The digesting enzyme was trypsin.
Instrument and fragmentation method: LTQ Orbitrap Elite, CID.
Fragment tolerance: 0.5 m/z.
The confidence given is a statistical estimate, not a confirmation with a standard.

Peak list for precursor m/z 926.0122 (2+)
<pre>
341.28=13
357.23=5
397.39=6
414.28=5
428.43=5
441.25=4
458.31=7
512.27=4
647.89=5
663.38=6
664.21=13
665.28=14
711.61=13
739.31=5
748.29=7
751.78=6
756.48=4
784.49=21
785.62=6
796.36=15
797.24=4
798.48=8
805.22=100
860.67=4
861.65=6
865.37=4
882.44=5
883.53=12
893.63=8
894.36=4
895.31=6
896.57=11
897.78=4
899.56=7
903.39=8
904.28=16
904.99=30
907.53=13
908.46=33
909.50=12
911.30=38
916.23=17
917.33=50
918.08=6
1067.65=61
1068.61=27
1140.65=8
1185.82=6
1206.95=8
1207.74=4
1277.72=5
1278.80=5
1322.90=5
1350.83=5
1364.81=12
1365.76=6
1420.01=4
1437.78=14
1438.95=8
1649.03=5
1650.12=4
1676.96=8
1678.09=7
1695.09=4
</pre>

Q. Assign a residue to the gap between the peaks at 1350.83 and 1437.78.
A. It works out to 86.95, which fits serine (S) (residue mass 87.03).

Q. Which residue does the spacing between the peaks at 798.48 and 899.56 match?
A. The match is threonine (T): gap 101.08, residue mass 101.05.

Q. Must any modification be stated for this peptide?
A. Modifications to report: none.

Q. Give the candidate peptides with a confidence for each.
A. LENLSARPATSPLSPAAR
ID confidence: high, 99%

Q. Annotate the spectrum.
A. 805.22 is y16²⁺, 1067.65 is y11, 917.33 is prec-H2O²⁺, 1068.61 is y11 M+1, 784.49 is b7, 1437.78 is b14, 711.61 is y7, 1364.81 is y14-NH3, 1676.96 is b17, 1140.65 is b11, 798.48 is y8, 1438.95 is b14 M+1, 1678.09 is b17 M+1, 899.56 is y9, 785.62 is b7 M+1, 1365.76 is y14-NH3 M+1, 414.28 is y4, 647.89 is y13²⁺, 1649.03 is a17, 1350.83 is b13, 357.23 is b3, 1277.72 is y13-NH3, 882.44 is y9-NH3, 756.48 is a7

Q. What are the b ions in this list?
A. b3, b7, b11, b13, b14 and b17.